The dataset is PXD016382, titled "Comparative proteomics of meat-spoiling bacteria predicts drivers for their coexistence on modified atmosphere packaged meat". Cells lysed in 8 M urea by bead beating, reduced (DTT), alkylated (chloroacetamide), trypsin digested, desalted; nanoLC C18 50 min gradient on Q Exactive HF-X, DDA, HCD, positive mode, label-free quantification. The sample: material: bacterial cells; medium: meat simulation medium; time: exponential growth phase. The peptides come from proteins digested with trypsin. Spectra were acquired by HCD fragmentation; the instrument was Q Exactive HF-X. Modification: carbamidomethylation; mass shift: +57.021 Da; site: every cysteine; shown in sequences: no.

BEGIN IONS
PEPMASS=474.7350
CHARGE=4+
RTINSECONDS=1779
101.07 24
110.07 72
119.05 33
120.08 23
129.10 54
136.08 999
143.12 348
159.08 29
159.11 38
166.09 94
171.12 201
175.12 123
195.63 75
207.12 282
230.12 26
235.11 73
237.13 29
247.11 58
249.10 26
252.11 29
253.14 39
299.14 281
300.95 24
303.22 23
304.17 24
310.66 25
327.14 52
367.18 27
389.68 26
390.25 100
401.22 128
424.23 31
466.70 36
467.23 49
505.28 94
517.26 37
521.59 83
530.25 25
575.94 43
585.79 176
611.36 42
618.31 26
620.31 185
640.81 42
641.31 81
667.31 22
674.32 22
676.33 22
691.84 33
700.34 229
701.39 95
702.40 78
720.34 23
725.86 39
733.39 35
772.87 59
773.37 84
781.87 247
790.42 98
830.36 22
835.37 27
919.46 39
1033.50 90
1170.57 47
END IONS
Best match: VAYYTQHNEGLDDSKR (prob. 0.99)
Modifications: none | Elemental formula: C81H122N24O29 | Calculated monoisotopic mass: 1894.8810 Da | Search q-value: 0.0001 | Species: Brochothrix thermosphacta
Explained peaks: [(101.07, "imm Q"), (110.07, "imm H"), (136.08, "imm Y"), (143.12, "a2"), (171.12, "b2"), (175.12, "y1"), (195.63, "y3++"), (207.12, "internal-AY-CO"), (230.12, "internal-TQ"), (235.11, "internal-AY"), (252.11, "internal-HN"), (253.14, "y4++"), (299.14, "internal-YY-CO"), (303.22, "y2"), (310.66, "y5++"), (327.14, "internal-YY"), (390.25, "y3"), (467.23, "y12+++"), (505.28, "y4"), (517.26, "y9++"), (521.59, "y13+++"), (530.25, "internal-YTQH"), (575.94, "y14+++"), (585.79, "y10++"), (620.31, "y5"), (640.81, "y11-H2O++"), (641.31, "y11-NH3++"), (700.34, "y12++"), (733.39, "y6"), (772.87, "y13-H2O++"), (773.37, "y13-NH3++"), (781.87, "y13++"), (790.42, "y7"), (919.46, "y8"), (1033.50, "y9"), (1170.57, "y10")]